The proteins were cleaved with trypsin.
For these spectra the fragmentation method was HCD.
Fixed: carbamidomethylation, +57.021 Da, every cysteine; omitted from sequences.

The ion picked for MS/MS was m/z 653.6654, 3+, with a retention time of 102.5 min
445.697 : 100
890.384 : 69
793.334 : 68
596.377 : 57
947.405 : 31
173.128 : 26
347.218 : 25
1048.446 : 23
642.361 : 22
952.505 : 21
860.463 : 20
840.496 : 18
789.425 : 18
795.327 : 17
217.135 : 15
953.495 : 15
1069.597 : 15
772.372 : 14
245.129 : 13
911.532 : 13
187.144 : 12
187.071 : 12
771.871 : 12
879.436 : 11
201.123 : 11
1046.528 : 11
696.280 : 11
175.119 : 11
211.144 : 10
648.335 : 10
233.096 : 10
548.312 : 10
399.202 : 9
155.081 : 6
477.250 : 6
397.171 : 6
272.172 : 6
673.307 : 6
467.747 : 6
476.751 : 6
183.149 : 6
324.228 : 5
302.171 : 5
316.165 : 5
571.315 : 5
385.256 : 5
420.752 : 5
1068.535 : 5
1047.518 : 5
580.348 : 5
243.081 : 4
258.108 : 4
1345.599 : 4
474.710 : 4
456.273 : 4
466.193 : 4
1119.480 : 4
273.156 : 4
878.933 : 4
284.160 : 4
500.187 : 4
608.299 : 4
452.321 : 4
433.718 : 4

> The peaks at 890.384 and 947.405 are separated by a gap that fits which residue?
The gap comes to 57.021. The residue that fits is glycine (G), residue mass 57.021.

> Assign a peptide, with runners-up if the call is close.
SGKPLLPFATGPPTECMR
Conf.: 99%

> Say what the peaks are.
internal-GP	155.081
y1	175.119
internal-PL-CO	183.149
internal-PL	211.144
internal-PF-CO	217.135
internal-PF	245.129
b3	273.156
internal-PFA	316.165
internal-PLL	324.228
b7²⁺	347.218
y6²⁺	397.171
b8²⁺	420.752
y7²⁺	445.697
internal-KPLL	452.321
b9²⁺	456.273
y3	466.193
b6	596.377
y12-H2O²⁺	673.307
y5	696.280
y6	793.334
b8	840.496
y7	890.384
b9	911.532
y8	947.405
y9	1048.446
b11	1069.597
y10	1119.480
y12-H2O	1345.599

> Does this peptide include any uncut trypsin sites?
There are none.